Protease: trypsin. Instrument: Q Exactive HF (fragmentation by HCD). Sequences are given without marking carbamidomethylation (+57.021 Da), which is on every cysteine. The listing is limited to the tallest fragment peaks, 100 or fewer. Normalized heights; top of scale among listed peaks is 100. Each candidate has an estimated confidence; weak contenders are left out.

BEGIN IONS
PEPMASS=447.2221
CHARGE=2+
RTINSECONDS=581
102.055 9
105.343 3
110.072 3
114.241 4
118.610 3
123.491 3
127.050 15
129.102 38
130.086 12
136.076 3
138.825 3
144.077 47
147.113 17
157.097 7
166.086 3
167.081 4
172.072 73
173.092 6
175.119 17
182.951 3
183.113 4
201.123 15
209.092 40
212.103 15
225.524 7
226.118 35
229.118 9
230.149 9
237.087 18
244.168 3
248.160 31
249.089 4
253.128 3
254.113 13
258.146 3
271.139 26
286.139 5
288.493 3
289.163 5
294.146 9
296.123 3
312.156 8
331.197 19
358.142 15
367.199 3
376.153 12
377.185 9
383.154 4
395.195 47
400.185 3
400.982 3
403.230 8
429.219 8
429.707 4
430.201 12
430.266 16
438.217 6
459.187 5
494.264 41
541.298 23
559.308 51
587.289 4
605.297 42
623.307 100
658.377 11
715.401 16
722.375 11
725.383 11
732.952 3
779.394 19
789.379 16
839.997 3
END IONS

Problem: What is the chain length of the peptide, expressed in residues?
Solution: 8 residues long.

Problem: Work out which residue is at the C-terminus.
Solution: Lysine (K).

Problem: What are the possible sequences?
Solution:
1. NGVEVM(ox)TK: very strong, 99%

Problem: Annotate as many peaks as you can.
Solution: 102.055 -> imm(E); 129.102 -> y1-H2O+; 130.086 -> y1-NH3+; 144.077 -> a2+; 147.113 -> y1+; 157.097 -> int. GV; 172.072 -> b2+; 201.123 -> int. VE-CO; 229.118 -> int. VE; 230.149 -> y2-H2O+; 248.160 -> y2+; 249.089 -> int. M(ox)T; 253.128 -> b3-H2O+; 254.113 -> b3-NH3+; 271.139 -> b3+; 286.139 -> int. GVE; 312.156 -> y5++; 331.197 -> y3-CH4SO+; 358.142 -> int. EVM(ox)-H2O; 376.153 -> int. EVM(ox); 377.185 -> y3-H2O+; 383.154 -> b4-NH3+; 395.195 -> y3+; 400.185 -> b4+; 430.266 -> y4-CH4SO+; 438.217 -> precursor-H2O++; 494.264 -> y4+; 559.308 -> y5-CH4SO+; 605.297 -> y5-H2O+; 623.307 -> y5+; 658.377 -> y6-CH4SO+; 715.401 -> y7-CH4SO+; 722.375 -> y6+; 779.394 -> y7+

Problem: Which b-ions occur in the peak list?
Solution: b2, b3 and b4.

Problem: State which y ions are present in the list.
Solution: y1, y2, y3, y4, y5, y6 and y7.

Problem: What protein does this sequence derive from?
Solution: Probable ribose-5-phosphate isomerase 3, chloroplastic (RPI3, Q9S726, Arabidopsis thaliana), residues 269 to 276.

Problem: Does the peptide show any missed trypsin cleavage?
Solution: None.